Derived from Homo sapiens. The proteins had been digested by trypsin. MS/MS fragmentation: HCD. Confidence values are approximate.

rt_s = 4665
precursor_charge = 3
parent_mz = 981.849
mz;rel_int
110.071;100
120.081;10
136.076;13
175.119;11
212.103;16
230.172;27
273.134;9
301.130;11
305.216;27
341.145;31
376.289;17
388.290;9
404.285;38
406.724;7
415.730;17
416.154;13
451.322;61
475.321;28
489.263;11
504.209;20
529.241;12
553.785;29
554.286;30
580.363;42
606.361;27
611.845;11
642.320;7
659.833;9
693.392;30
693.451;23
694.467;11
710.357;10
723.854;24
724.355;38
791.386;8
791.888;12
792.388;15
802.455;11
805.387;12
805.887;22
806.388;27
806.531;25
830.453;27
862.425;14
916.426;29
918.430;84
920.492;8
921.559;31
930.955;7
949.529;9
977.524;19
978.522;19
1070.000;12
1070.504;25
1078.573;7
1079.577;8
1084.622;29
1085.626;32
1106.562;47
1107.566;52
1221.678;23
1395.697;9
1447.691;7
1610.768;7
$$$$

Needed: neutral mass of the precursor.
Computed: 2942.525 Da. Method: (m/z − 1.00728) × 3.

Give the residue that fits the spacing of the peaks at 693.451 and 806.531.
The observed gap, 113.080, agrees with the residue mass of leucine or isoleucine (L/I), 113.084.

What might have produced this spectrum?
(+304.21)-VAMSHFEPNEYIHYDLLEK(+304.21) (confidence 99%)

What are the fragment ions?
m/z 110.071: imm H
m/z 120.081: imm F
m/z 136.076: imm Y
m/z 212.103: internal-PN
m/z 273.134: internal-HY-CO
m/z 301.130: internal-HY
m/z 305.216: cleaved tag
m/z 341.145: internal-EPN
m/z 376.289: a1
m/z 404.285: b1
m/z 406.724: b5-H2O++
m/z 415.730: b5++
m/z 416.154: internal-HYD
m/z 451.322: y1
m/z 475.321: b2
m/z 489.263: b6++
m/z 504.209: internal-PNEY
m/z 529.241: internal-IHYD
m/z 553.785: b7++
m/z 554.286: b7++ 13C
m/z 580.363: y2
m/z 606.361: b3
m/z 693.392: b4
m/z 693.451: y3
m/z 723.854: b10++
m/z 724.355: b10++ 13C
m/z 802.455: a5
m/z 805.387: b11++
m/z 805.887: b11++ 13C
m/z 806.388: b11++ 13C2
m/z 806.531: y4
m/z 830.453: b5
m/z 921.559: y5
m/z 949.529: a6
m/z 977.524: b6
m/z 978.522: b6 13C
m/z 1078.573: a7
m/z 1079.577: a7 13C
m/z 1084.622: y6
m/z 1085.626: y6 13C
m/z 1106.562: b7
m/z 1107.566: b7 13C
m/z 1221.678: y7